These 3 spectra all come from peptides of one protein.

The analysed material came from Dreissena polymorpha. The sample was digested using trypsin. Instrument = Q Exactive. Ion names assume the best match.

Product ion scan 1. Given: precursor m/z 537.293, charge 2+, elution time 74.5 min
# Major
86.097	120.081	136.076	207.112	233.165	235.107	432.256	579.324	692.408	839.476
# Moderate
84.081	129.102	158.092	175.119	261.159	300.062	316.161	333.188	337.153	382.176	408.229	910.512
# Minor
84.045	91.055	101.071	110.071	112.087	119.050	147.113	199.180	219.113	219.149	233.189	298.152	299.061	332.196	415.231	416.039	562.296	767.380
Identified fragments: 175.12 y1+ +R | 333.19 y3+ +GT | 432.26 y4+ +V | 579.32 y5+ +F | 692.41 y6+ +L | 839.48 y7+ +F | 910.51 y8+ +A | 235.11 b2+ +YA | 382.18 b3+ +F | 158.09 y1-NH3+ | 316.16 y3-NH3+ | 415.23 y4-NH3+ | 562.30 y5-NH3+ | 207.11 a2+ | 219.11 internal AF | 233.17 internal FL-CO | 261.16 internal FL | 332.20 internal AFL | 408.23 internal FLF | 86.10 imm(L/I) | 112.09 imm(R-NH3) | 120.08 imm(F) | 136.08 imm(Y)
Leading candidate: YAFLFVGTR
Estimated confidence: 99%

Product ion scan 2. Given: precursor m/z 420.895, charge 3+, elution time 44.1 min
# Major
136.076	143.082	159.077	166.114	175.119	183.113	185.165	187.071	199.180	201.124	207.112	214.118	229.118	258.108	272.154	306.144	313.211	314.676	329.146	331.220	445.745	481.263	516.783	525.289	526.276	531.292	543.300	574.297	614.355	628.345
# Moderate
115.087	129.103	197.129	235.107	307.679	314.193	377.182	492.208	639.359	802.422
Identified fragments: 175.12 y1+ +R | 331.22 y2+ +R | 166.11 y2++ | 543.30 y4+ +PD | 272.15 y4++ | 445.75 y7++ +AYI | 481.26 y8++ +A | 516.78 y9++ +A | 574.30 y10++ +D | 229.12 b2+ +ID | 313.21 y2-H2O+ | 314.19 y2-NH3+ | 525.29 y4-H2O+ | 526.28 y4-NH3+ | 639.36 y5-NH3+ | 802.42 y6-NH3+ | 201.12 a2+ | 115.09 internal AA-CO | 143.08 internal AA | 159.08 internal DA-CO | 187.07 internal DA | 207.11 internal AY-CO | 214.12 internal AAA | 235.11 internal AY | 258.11 internal DAA | 306.14 internal AAY | 329.15 internal DAAA | 377.18 internal AAAY | 136.08 imm(Y)
Leading candidate: IDAAAYIPDRR
Estimated confidence: 99%

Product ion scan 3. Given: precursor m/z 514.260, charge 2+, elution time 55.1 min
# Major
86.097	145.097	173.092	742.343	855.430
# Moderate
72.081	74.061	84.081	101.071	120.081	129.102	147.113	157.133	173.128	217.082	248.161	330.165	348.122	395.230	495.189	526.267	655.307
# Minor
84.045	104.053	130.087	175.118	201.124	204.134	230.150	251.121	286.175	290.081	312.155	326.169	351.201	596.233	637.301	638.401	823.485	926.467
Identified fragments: 147.11 y1+ +K | 248.16 y2+ +T | 395.23 y3+ +F | 526.27 y4+ +M | 655.31 y5+ +E | 742.34 y6+ +S | 855.43 y7+ +I | 926.47 y8+ +A | 173.09 b2+ +TA | 286.18 b3+ +I | 129.10 y1-H2O+ | 130.09 y1-NH3+ | 230.15 y2-H2O+ | 637.30 y5-H2O+ | 74.06 a1+ | 145.10 a2+ | 173.13 internal IS-CO | 201.12 internal IS | 217.08 internal SE | 312.16 internal ISE-H2O | 330.17 internal ISE | 348.12 internal SEM | 495.19 internal SEMF | 84.05 imm(E-H2O) | 84.08 imm(K-NH3) | 86.10 imm(L/I) | 104.05 imm(M) | 120.08 imm(F)
Leading candidate: TAISEMFTK
Estimated confidence: 99%

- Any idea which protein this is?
  Peptidase metallopeptidase domain-containing protein (DPMN_064345, A0A9D4CDF6).

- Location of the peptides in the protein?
  TAISEMFTK (355-363), IDAAAYIPDRR (378-388), YAFLFVGTR (389-397).

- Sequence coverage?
  29/533 residues (5%).